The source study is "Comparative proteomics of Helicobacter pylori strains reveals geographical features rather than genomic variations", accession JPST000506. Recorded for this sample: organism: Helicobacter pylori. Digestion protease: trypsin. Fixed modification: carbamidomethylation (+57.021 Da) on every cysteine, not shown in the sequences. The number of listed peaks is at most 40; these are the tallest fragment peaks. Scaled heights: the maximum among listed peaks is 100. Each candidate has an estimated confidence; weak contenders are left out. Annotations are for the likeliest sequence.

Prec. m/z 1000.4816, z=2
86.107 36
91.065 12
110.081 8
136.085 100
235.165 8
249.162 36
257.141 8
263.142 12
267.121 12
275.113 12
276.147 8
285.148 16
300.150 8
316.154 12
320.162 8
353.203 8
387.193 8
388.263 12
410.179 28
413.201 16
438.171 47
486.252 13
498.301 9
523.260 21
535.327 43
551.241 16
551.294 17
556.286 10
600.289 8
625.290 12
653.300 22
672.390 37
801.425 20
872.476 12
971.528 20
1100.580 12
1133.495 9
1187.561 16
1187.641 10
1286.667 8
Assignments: 388.26 y4, 535.33 y5 +F, 672.39 y6 +H, 801.43 y7 +E, 872.48 y8 +A, 971.53 y9 +V, 486.25 y9^2, 1100.58 y10 +E, 1187.64 y11 +S, 1286.67 y12 +V, 275.11 b2 +(pyro)-QY, 438.17 b3 +Y, 551.24 b4 +I, 410.18 a3, 523.26 a4, 316.15 internal-VSE, 387.19 internal-SEVA, 413.20 internal-HFAG
Sequence: (pyro)-QYYIYVSEVAEHFAGLK (99%)
Elemental formula: C96H134N20O27; Share of listed intensity explained: 48%; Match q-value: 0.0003; Source protein: Heme oxygenase HugZ (hugZ, O25087); Protein's organism: Helicobacter pylori; Measured neutral mass: 1998.949 Da